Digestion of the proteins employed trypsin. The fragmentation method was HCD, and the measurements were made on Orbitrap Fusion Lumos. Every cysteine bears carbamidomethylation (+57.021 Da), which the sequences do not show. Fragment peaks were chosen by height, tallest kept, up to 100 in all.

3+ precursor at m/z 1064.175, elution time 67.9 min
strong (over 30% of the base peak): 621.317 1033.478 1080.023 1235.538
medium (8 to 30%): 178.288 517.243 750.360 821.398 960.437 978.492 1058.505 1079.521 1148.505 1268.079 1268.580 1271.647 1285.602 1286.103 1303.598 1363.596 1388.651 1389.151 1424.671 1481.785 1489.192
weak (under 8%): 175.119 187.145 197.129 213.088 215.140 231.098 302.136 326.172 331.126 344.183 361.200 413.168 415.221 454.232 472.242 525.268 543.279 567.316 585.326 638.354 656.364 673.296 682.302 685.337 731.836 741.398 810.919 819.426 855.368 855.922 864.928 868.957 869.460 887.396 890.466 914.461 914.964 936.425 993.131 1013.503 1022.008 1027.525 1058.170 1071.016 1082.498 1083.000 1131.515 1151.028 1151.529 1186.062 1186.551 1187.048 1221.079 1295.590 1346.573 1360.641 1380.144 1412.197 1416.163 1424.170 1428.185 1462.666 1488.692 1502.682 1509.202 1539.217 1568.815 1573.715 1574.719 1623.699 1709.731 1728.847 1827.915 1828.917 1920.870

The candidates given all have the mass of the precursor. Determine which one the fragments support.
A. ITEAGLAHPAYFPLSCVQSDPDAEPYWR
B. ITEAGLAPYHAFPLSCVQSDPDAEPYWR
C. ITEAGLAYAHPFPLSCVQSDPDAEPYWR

Candidate C.

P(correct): 0.99
Assigned peaks: [(175.119, "y(1)"), (187.145, "a(2)"), (197.129, "b(2)-H2O"), (213.088, "internal DP"), (215.140, "b(2)"), (231.098, "internal TE"), (302.136, "internal TEA"), (326.172, "b(3)-H2O"), (331.126, "internal QSD"), (344.183, "b(3)"), (361.200, "y(2)"), (413.168, "internal PDAE"), (415.221, "b(4)"), (454.232, "b(5)-H2O"), (472.242, "b(5)"), (517.243, "y(8)(2+)"), (567.316, "b(6)-H2O"), (585.326, "b(6)"), (621.317, "y(4)"), (638.354, "b(7)-H2O"), (656.364, "b(7)"), (673.296, "y(11)-H2O(2+)"), (682.302, "y(11)(2+)"), (685.337, "internal PLSCVQ"), (731.836, "y(12)(2+)"), (741.398, "b(14)(2+)"), (750.360, "y(5)"), (819.426, "b(8)"), (821.398, "y(6)"), (855.368, "y(14)(2+)"), (855.922, "b(16)-H2O(2+)"), (864.928, "b(16)(2+)"), (890.466, "b(9)"), (914.461, "b(17)(2+)"), (914.964, "b(17)(2+) 13C"), (936.425, "y(7)"), (960.437, "y(16)(2+)"), (978.492, "b(18)(2+)"), (1013.503, "b(19)-NH3(2+)"), (1022.008, "b(19)(2+)"), (1027.525, "b(10)"), (1033.478, "y(8)"), (1058.170, "precursor-H2O(3+)"), (1058.505, "precursor-NH3(3+)"), (1071.016, "b(20)-NH3(2+)"), (1079.521, "b(20)(2+)"), (1080.023, "b(20)(2+) 13C"), (1082.498, "y(18)(2+)"), (1083.000, "y(18)(2+) 13C"), (1148.505, "y(9)"), (1151.028, "y(19)(2+)"), (1151.529, "y(19)(2+) 13C"), (1186.551, "y(20)(2+)"), (1187.048, "y(20)(2+) 13C"), (1221.079, "b(23)(2+)"), (1235.538, "y(10)"), (1268.079, "y(21)(2+)"), (1268.580, "y(21)(2+) 13C"), (1271.647, "b(12)"), (1285.602, "b(24)(2+)"), (1286.103, "b(24)(2+) 13C"), (1303.598, "y(22)(2+)"), (1346.573, "y(11)-NH3"), (1363.596, "y(11)"), (1380.144, "y(24)-NH3(2+)"), (1388.651, "y(24)(2+)"), (1389.151, "y(24)(2+) 13C"), (1424.170, "y(25)(2+)"), (1424.671, "y(25)(2+) 13C"), (1462.666, "y(12)"), (1481.785, "b(14)"), (1488.692, "y(26)(2+)"), (1489.192, "y(26)(2+) 13C"), (1539.217, "y(27)(2+)"), (1568.815, "b(15)"), (1709.731, "y(14)"), (1728.847, "b(16)"), (1827.915, "b(17)"), (1828.917, "b(17) 13C")]